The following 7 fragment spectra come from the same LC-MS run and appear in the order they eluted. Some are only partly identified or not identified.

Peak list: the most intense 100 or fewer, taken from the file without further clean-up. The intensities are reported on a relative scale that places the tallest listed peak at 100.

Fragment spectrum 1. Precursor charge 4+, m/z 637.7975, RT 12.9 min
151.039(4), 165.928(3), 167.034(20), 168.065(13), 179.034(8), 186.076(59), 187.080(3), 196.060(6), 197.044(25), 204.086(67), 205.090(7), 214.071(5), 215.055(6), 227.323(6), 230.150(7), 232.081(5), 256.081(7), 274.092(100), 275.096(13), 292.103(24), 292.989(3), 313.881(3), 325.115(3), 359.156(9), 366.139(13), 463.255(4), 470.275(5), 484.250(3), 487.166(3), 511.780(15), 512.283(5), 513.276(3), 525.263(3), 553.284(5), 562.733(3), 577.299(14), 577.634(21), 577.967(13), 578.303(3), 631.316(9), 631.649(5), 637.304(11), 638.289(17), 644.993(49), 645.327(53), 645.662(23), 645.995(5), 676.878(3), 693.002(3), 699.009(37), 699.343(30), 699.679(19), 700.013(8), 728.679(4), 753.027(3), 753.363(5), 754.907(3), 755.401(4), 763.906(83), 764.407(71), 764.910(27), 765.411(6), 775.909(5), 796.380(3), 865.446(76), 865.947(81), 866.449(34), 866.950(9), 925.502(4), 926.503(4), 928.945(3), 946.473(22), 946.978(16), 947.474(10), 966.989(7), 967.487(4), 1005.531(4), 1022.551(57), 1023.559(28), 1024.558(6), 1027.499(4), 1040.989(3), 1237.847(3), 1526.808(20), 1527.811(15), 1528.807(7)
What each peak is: none made
Leading candidate: no reliable match

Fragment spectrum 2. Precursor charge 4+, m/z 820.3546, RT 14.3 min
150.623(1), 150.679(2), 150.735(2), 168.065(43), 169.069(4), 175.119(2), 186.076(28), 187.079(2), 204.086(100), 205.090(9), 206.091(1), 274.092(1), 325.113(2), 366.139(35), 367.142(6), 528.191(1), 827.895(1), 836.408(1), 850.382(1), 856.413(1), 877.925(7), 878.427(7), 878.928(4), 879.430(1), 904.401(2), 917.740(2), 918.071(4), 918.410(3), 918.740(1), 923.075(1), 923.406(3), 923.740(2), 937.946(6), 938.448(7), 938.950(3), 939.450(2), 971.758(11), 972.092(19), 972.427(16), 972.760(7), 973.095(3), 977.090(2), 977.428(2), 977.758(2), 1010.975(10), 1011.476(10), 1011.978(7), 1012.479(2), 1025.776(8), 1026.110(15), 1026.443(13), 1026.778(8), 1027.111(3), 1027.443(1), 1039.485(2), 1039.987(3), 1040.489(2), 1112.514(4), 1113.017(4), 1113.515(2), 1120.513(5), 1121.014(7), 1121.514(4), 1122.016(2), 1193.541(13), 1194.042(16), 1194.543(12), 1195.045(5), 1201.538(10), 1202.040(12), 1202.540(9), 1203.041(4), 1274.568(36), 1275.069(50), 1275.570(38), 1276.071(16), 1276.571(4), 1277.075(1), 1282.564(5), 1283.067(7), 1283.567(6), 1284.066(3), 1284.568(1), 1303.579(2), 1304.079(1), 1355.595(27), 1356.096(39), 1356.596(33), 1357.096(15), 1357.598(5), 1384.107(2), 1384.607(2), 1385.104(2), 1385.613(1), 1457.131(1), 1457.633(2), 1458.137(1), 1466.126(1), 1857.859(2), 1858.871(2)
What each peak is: none made
Leading candidate: no confident match

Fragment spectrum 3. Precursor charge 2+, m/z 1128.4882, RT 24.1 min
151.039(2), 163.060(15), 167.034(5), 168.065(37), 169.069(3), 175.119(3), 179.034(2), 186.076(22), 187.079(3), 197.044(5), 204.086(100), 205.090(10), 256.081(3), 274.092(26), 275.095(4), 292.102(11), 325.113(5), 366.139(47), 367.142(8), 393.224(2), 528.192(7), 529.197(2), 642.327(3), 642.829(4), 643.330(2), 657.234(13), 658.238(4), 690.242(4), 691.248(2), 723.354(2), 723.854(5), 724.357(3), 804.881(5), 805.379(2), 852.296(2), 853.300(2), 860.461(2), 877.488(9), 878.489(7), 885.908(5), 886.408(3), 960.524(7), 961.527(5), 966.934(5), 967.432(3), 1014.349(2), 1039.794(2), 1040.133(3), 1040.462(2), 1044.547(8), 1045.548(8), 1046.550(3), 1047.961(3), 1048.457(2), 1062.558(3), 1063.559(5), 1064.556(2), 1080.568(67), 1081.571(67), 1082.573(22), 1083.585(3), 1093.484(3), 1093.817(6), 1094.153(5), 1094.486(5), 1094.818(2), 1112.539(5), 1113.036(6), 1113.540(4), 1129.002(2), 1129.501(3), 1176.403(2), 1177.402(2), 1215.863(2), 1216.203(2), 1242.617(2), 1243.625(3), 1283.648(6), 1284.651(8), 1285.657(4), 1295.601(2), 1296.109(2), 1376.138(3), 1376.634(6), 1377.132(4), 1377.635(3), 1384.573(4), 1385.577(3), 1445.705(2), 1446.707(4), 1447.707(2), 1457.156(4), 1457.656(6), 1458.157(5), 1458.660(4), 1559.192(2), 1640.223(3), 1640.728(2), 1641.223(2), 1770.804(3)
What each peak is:
oxonium HexNAc 204.086
Y1 1080.568
Y1 13C 1081.571
oxonium HexHexNAc 366.139
oxonium HexNAc-2H2O 168.065
Y1 13C2 1082.573
oxonium HexNAc-H2O 186.076
oxonium HexNAc 13C 205.090
Y0 877.488
Y2 13C 1284.651
oxonium HexHexNAc 13C 367.142
oxonium Hex2HexNAc 528.192
Y0 13C 878.489
Y2 1283.648
Y2^2 13C 642.829
Y2 13C2 1285.657
Y1 13C3 1083.585
Y2^2 642.327
y(1) 175.119
oxonium HexNAc-2H2O 13C 169.069
oxonium HexNAc-H2O 13C 187.079
y(3) 393.224
Y3 1445.705
Y2^2 13C2 643.330
oxonium Hex2HexNAc 13C 529.197
Y3^2 723.354
Leading candidate: NGTLVAFR, glycosylated (about 1378 Da of glycan, composition uncertain)
Match confidence: 90%

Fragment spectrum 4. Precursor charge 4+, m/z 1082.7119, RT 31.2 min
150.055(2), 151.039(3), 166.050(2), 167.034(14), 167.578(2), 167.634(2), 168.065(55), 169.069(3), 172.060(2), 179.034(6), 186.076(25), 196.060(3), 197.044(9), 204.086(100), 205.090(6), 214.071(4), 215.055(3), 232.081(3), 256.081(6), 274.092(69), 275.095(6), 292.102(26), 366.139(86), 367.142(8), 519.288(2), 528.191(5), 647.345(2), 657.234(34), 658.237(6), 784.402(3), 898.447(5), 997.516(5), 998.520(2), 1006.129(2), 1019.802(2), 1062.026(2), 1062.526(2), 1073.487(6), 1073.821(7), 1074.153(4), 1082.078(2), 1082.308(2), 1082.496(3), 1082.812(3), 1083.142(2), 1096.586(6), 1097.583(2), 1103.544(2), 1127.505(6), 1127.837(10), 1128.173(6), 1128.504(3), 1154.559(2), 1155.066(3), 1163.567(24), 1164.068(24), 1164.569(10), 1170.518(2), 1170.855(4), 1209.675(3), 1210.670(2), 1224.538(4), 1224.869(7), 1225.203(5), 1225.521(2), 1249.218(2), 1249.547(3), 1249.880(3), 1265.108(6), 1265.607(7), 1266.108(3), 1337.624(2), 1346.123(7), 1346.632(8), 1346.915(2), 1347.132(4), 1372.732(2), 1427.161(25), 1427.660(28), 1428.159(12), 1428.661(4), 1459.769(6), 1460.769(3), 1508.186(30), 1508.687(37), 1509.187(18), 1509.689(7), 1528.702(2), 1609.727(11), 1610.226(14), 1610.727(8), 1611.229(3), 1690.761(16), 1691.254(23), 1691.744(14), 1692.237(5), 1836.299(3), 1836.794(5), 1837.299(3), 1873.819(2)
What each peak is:
oxonium HexNAc 204.086
oxonium HexHexNAc 366.139
oxonium NeuAc-H2O 274.092
oxonium HexNAc-2H2O 168.065
Y5^2 13C 1508.687
oxonium HexHexNAcNeuAc 657.234
Y5^2 1508.186
Y4^2 13C 1427.660
oxonium NeuAc 292.102
Y4^2 1427.161
oxonium HexNAc-H2O 186.076
Y1^2 13C 1164.068
Y1^2 1163.567
Y5^2 13C2 1509.187
Y4^2 13C2 1428.159
Y1^2 13C2 1164.569
oxonium HexHexNAc 13C 367.142
Y3^2 13C 1346.632
Y2^2 13C 1265.607
Y5^2 13C3 1509.689
Y3^2 1346.123
oxonium HexHexNAcNeuAc 13C 658.237
oxonium HexNAc 13C 205.090
Y2^2 1265.108
y(13) 1459.769
y(10) 1096.586
oxonium NeuAc-H2O 13C 275.095
oxonium Hex2HexNAc 528.191
y(9) 997.516
y(8) 898.447
Y4^2 13C3 1428.661
Y3^2 13C2 1347.132
y(13) 13C 1460.769
y(7) 784.402
oxonium HexNAc-2H2O 13C 169.069
y(11) 1209.675
Y2^2 13C2 1266.108
Y0^2 1062.026
y(10) 13C 1097.583
y(5) 519.288
y(9) 13C 998.520
y(12) 1372.732
y(6) 647.345
y(11) 13C 1210.670
Y0^2 13C 1062.526
Leading candidate: EGYSN[Glycan:HexNAc4Hex5NeuAc2]ISYIVVNHQGISSR
Match confidence: 90%
Modifications: an N-glycan of composition HexNAc4Hex5NeuAc2 on N5
Bonds covered: 9 of 18

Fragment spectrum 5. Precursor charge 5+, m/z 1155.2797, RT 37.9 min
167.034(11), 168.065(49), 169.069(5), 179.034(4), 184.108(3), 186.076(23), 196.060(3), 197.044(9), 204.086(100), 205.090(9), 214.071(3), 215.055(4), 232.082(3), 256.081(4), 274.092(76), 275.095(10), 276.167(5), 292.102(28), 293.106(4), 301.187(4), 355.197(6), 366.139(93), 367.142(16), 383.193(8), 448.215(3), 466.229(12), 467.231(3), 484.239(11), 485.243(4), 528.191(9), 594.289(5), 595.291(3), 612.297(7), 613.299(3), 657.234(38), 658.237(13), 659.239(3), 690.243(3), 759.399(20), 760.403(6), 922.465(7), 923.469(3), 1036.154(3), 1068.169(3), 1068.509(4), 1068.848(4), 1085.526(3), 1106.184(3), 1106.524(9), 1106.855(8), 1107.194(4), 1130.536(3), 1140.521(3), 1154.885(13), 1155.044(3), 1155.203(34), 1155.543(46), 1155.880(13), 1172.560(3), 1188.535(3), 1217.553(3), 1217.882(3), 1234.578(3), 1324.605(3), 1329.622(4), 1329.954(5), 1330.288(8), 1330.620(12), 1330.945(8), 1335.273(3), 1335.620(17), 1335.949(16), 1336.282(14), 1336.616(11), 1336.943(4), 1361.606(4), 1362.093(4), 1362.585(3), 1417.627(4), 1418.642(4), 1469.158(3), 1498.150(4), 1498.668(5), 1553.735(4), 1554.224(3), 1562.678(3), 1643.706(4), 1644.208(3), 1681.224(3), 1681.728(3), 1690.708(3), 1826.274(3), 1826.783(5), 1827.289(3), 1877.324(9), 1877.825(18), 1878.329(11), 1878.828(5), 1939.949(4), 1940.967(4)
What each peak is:
oxonium HexNAc 204.086
oxonium HexHexNAc 366.139
oxonium NeuAc-H2O 274.092
oxonium HexNAc-2H2O 168.065
oxonium HexHexNAcNeuAc 657.234
oxonium NeuAc 292.102
oxonium HexNAc-H2O 186.076
y(7) 759.399
Y1^2 13C 1877.825
oxonium HexHexNAc 13C 367.142
oxonium HexHexNAcNeuAc 13C 658.237
internal-PLTGD 484.239
Y1^2 13C2 1878.329
oxonium NeuAc-H2O 13C 275.095
Y1^2 1877.324
oxonium HexNAc 13C 205.090
oxonium Hex2HexNAc 528.191
y(8) 922.465
y(7) 13C 760.403
oxonium HexNAc-2H2O 13C 169.069
Y1^2 13C3 1878.828
y(2) 276.167
oxonium NeuAc 13C 293.106
internal-PLTGD 13C 485.243
y(9) 1085.526
b(12) 1324.605
y(4) 448.215
y(8) 13C 923.469
y(10) 1172.560
oxonium HexHexNAcNeuAc 13C2 659.239
Leading candidate: QVFPGLNYC[Carbamidomethyl]TSGAYSNASSTDSASYYPLTGDTR carrying about 2222 Da of N-glycan of unsettled composition
Match confidence: 90%

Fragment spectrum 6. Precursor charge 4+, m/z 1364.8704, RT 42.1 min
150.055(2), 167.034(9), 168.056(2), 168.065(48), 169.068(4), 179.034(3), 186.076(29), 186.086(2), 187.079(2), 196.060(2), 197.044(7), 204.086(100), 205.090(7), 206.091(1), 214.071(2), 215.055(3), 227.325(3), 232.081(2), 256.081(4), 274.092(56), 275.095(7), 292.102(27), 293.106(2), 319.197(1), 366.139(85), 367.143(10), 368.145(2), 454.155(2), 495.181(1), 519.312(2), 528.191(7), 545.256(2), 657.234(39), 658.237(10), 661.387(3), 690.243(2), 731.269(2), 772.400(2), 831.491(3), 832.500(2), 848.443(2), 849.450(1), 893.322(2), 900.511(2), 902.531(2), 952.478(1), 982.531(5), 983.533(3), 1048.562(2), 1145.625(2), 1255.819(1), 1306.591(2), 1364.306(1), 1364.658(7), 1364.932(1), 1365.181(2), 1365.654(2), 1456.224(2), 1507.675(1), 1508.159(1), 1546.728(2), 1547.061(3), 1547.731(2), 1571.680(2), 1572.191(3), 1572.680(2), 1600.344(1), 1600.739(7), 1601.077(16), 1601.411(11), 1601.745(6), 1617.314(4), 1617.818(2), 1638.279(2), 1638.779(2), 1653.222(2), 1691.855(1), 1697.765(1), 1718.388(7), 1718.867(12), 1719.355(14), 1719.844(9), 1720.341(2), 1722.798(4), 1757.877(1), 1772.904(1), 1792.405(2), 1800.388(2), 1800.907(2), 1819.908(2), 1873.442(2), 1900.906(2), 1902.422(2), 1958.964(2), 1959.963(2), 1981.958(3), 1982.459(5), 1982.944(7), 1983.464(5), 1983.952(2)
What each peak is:
oxonium HexNAc 204.086
oxonium HexHexNAc 366.139
oxonium HexNAc-2H2O 168.065
oxonium HexNAc-H2O 186.076
oxonium HexHexNAc 13C 367.143
oxonium HexNAc 13C 205.090
oxonium Hex2HexNAc 528.191
Y4^2 13C2 1982.944
Y4^2 13C 1982.459
oxonium HexNAc-2H2O 13C 169.068
y(7) 661.387
y(9) 831.491
Y4^2 1981.958
oxonium HexNAc-H2O 13C 187.079
y(9) 13C 832.500
Y2^2 1819.908
y(10) 902.531
internal-AN 186.086
oxonium HexHexNAc 13C2 368.145
y(5) 519.312
Y3^2 1900.906
y(12) 1145.625
b(8) 900.511
y(3) 319.197
oxonium HexNAc 13C2 206.091
Leading candidate: IQSPLFTLDANADIGNGTTSANEAGIAASITAK carrying about 2223 Da of N-glycan of unsettled composition, taking the precursor as the M+1 isotope peak
Match confidence: 90%

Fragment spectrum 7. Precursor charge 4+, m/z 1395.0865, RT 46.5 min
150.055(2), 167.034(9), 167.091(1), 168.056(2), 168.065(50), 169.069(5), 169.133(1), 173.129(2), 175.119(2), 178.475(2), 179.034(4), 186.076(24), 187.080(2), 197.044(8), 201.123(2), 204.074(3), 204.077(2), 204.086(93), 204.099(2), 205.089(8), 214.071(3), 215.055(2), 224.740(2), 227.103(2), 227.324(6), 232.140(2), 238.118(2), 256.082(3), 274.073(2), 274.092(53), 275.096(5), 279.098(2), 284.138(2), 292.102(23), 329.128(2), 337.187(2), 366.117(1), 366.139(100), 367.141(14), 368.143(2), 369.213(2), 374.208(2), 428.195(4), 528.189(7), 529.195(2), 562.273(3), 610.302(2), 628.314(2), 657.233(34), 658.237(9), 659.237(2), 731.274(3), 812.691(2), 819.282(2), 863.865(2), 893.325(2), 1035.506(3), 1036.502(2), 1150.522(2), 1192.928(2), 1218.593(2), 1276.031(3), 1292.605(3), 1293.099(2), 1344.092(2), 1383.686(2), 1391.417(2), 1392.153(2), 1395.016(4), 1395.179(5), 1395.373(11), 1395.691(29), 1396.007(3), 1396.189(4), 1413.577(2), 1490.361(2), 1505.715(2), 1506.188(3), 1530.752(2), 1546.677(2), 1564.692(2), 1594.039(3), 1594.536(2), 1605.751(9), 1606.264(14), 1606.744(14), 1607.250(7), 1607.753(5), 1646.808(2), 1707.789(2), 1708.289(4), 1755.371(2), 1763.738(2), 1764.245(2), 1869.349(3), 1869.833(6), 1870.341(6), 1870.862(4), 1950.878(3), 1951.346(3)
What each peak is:
oxonium HexHexNAc 366.139
oxonium HexNAc 204.086
oxonium NeuAc-H2O 274.092
oxonium HexNAc-2H2O 168.065
oxonium HexHexNAcNeuAc 657.233
oxonium HexNAc-H2O 186.076
oxonium NeuAc 292.102
oxonium HexHexNAc 13C 367.141
Y1^2 13C 1606.264
oxonium HexHexNAcNeuAc 13C 658.237
Y1^2 1605.751
oxonium HexNAc 13C 205.089
oxonium Hex2HexNAc 528.189
oxonium NeuAc-H2O 13C 275.096
oxonium HexNAc-2H2O 13C 169.069
internal-PAC[Carbamidomethyl]V 428.195
Y4^2 1869.349
y(9) 1035.506
y(5) 562.273
oxonium Hex2HexNAc 13C 529.195
y(2) 232.140
b(6)-H2O 610.302
oxonium HexHexNAcNeuAc 13C2 659.237
internal-PYL 374.208
y(9) 13C 1036.502
internal-PAC[Carbamidomethyl] 329.128
b(6) 628.314
b(4) 369.213
oxonium HexHexNAc 13C2 368.143
b(14) 1646.808
b(2) 201.123
internal-PW 284.138
y(10) 1150.522
y(1) 175.119
oxonium HexNAc-H2O 13C 187.080
a(2) 173.129
Leading candidate: SIPAC[Carbamidomethyl]VPWSPYLFQPN[Glycan:HexNAc5Hex6NeuAc2]DTC[Carbamidomethyl]IVSGWGR
Match confidence: 90%
Modifications: carbamidomethylation on C5, an N-glycan of composition HexNAc5Hex6NeuAc2 on N16 and carbamidomethylation on C19
Bonds covered: 9 of 25

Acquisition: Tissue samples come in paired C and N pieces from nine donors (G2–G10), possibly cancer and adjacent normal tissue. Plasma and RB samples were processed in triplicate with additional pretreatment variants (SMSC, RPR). The sample: material: plasma. Digestion: trypsin. Fragmentation type: HCD.